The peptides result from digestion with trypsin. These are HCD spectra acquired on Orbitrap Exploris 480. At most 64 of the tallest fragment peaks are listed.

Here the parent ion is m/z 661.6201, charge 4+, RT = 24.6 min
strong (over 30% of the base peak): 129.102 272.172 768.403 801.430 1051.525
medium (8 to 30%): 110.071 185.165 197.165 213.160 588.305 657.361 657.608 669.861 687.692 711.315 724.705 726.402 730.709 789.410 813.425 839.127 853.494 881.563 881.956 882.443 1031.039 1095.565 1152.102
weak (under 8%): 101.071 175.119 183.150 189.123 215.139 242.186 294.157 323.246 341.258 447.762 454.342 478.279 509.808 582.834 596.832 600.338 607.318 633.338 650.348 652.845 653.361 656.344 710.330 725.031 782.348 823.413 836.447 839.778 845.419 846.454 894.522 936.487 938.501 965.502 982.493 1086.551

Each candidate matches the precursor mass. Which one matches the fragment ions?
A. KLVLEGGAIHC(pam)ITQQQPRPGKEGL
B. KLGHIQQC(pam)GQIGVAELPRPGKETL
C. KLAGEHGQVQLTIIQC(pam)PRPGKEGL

Candidate A. Matched b and y ion counts: 22 for A, 4 for B and 6 for C.

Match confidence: 0.90
Labelled peaks: 189.123 y2, 600.338 y6, 853.494 y8, 669.861 y12 2+, 726.402 y13 2+, 813.425 y14 2+, 881.956 y15 2+, 588.305 y15 3+, 938.501 y16 2+, 1031.039 y19 2+, 687.692 y19 3+, 1095.565 y20 2+, 730.709 y20 3+, 1152.102 y21 2+, 768.403 y21 3+, 801.430 y22 3+, 839.127 y23 3+, 242.186 b2, 341.258 b3, 454.342 b4, 509.808 b10 2+, 596.832 b11 2+, 965.502 y17-NH3 2+, 1086.551 y20-H2O 2+, 323.246 b3-H2O, 657.361 p-NH3 4+, 185.165 internal-LV-CO, 213.160 internal-LV, 215.139 internal-IT, 101.071 imm. Q, 110.071 imm. H, 657.608 p-NH3 4+ 13C